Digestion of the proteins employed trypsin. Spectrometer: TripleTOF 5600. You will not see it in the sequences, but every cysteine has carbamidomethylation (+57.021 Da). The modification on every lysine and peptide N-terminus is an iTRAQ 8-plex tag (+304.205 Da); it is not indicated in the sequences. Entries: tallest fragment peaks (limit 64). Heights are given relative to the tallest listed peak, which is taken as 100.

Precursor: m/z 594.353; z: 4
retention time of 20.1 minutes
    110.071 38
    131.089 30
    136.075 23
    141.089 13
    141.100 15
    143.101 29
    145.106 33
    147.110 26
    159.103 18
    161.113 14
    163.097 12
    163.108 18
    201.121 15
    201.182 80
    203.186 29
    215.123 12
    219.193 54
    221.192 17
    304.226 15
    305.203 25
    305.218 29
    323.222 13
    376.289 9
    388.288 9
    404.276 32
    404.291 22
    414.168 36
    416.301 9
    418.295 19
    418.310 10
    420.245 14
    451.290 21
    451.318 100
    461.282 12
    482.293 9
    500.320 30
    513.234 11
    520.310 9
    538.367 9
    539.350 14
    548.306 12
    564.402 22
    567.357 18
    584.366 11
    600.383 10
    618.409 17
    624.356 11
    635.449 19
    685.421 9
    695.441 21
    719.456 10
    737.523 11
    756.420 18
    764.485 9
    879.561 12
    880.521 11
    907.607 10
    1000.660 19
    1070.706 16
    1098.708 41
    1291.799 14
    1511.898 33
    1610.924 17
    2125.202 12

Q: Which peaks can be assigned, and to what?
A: 451.318 y1; 1098.708 b4; 1511.898 b8; 404.276 b1; 500.320 b3²⁺; 136.075 immonium Y; 564.402 y2; 695.441 internal-YKV; 635.449 y3; 618.409 y3-NH3; 1610.924 b9; 539.350 a2; 513.234 internal-PSNDV; 376.289 a1; 764.485 y4

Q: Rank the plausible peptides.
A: VYKVPSNDVEALK [confident]